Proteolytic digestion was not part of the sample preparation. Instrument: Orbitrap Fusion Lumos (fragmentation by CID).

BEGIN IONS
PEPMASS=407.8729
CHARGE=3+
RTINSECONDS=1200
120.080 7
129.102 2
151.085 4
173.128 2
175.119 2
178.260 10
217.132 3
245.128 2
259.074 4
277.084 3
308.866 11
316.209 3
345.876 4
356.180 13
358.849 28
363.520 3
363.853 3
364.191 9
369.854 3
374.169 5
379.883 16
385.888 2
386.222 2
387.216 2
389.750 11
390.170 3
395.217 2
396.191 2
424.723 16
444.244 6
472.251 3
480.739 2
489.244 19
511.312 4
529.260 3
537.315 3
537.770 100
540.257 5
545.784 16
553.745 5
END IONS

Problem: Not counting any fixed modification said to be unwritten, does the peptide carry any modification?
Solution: No reportable modification.

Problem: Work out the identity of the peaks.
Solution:
537.770,y8++
358.849,y8+++
489.244,y7++
424.723,y6++
120.080,imm(F)
374.169,b3+
529.260,y8-NH3++
217.132,a2+
245.128,b2+

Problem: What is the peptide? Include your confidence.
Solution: FPERKEREM
ID confidence: 0.99